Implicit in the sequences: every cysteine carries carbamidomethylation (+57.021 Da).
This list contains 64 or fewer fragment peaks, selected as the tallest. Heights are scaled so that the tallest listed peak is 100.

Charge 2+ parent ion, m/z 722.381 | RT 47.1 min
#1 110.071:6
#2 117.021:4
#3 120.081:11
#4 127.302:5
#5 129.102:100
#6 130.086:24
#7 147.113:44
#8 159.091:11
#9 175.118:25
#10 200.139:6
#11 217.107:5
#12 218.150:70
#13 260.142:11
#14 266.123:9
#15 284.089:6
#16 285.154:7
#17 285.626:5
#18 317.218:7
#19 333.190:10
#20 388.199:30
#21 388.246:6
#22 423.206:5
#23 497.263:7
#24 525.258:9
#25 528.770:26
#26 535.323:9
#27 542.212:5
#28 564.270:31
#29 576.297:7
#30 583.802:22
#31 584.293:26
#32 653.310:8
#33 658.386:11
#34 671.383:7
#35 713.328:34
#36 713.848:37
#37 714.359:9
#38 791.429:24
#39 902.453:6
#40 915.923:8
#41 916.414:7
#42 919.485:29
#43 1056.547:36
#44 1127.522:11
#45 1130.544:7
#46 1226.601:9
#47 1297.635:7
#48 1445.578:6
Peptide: MKQHQANAFAVAK
Estimated confidence: 99%
PTMs: none
Formula: C63H102N20O17S
Calculated monoisotopic mass: 1442.7453 Da
Backbone bonds with an ion: 9 of 12
Order not shown by the fragments: M1-K2, A6-A8
Labelled peaks:
* 147.113 = y1
* 218.150 = y2
* 317.218 = y3
* 388.246 = y4
* 535.323 = y5
* 791.429 = y8
* 919.485 = y9
* 1056.547 = y10
* 528.770 = y10^2
* 260.142 = b2
* 388.199 = b3
* 525.258 = b4
* 653.310 = b5
* 1127.522 = b10
* 564.270 = b10^2
* 1226.601 = b11
* 1297.635 = b12
* 129.102 = y1-H2O
* 130.086 = y1-NH3
* 200.139 = y2-H2O
* 902.453 = y9-NH3
* 584.293 = y11-NH3^2
* 497.263 = a4
* 713.848 = precursor-NH3^2
* 266.123 = QH internal
* 110.071 = immonium H
* 120.081 = immonium F

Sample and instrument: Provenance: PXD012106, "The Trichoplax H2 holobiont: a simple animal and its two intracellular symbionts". Taxon: Trichoplax sp. H2. Proteins were digested with trypsin. The peptide ions were fragmented by HCD; the mass spectrometer was Q Exactive.